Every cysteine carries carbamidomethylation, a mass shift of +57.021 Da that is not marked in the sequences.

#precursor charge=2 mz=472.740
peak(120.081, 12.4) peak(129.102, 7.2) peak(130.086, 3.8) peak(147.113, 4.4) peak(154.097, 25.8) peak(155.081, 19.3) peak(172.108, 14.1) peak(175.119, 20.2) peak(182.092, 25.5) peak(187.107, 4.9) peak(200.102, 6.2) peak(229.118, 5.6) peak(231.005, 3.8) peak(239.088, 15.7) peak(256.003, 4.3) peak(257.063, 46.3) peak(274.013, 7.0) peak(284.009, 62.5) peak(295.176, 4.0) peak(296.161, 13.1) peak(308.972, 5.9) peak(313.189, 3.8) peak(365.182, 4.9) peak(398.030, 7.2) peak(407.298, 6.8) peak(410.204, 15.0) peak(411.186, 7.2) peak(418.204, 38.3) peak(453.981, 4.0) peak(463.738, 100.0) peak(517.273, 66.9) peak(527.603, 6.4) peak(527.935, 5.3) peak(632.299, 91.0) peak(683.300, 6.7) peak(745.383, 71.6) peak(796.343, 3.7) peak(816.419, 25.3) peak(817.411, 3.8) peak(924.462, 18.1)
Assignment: QALDVNER
Est. probability: 90%
Modified residues: none
Elemental formula: C38H65N13O15
Monoisotopic mass: 943.4723 Da
Protein: Dedicator of cytokinesis protein 10 (DOCK10, Q96BY6)
Species: Homo sapiens
Order not fixed by the main ion series: N6-E7
Ions assigned: 172.11 -> a2, 175.12 -> y1, 182.09 -> b2-18, 200.10 -> b2, 229.12 -> internal LD, 295.18 -> b3-18, 296.16 -> b3-17, 313.19 -> b3, 410.20 -> b4-18, 411.19 -> b4-17, 418.20 -> y3, 463.74 -> precursor-18(2+), 517.27 -> y4, 632.30 -> y5, 745.38 -> y6, 816.42 -> y7

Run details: Sample source (organism): Homo sapiens. MS/MS fragmentation: HCD.